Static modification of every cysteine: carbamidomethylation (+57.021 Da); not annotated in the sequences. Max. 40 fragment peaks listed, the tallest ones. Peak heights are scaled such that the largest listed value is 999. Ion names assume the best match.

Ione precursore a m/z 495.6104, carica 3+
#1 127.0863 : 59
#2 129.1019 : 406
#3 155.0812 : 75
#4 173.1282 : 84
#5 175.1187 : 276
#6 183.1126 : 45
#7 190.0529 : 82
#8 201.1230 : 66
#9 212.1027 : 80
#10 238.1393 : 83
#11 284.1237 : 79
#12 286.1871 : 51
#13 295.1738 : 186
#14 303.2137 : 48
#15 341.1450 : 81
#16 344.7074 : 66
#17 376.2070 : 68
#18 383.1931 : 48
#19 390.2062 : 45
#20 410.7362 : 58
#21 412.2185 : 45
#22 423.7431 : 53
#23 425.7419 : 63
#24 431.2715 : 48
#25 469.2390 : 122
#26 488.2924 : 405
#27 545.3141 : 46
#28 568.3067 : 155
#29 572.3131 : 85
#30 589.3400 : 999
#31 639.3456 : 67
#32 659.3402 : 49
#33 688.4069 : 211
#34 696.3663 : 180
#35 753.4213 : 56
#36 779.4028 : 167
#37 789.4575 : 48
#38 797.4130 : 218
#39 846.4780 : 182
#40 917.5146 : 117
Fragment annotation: 589.3400 y5 | 488.2924 y4 | 175.1187 y1 | 797.4130 b9 | 688.4069 y6 | 295.1738 y5++ | 846.4780 y8 | 696.3663 b8 | 779.4028 b9-H2O | 568.3067 b6 | 469.2390 b5 | 917.5146 y9 | 572.3131 y5-NH3 | 173.1282 int(TV-CO) | 341.1450 int(GPGE) | 212.1027 int(GPG) | 284.1237 int(PGE) | 155.0812 int(GP) | 639.3456 b7 | 201.1230 int(TV) | 344.7074 y6++ | 127.0863 int(GP-CO) | 423.7431 y8++ | 286.1871 y2-NH3 | 789.4575 y7 | 383.1931 int(PGEV) | 303.2137 y2 | 431.2715 y3 | 183.1126 int(TV-H2O) | 390.2062 b9-H2O++
Putative peptide: KGPGEVAGTVTGQKR
Reliability: 99%
Molecular formula: C62H109N21O21 | Share of listed intensity explained: 82% | Species: Homo sapiens | Observed mass: 1483.809 Da | Order not fixed by the main ion series: K1-E5

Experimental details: Species of origin: Homo sapiens. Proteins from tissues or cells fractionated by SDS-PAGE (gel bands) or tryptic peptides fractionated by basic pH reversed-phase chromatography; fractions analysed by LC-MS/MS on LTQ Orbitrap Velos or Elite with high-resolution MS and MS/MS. Experimental condition: clinical group: histologically normal; time: fetal; material: testis; extract: basic reversed-phase peptide fractionation; method: basic reversed-phase fractionation, LTQ Orbitrap Elite; fraction: 26. Digest: trypsin. The technique used to fragment the peptides was HCD.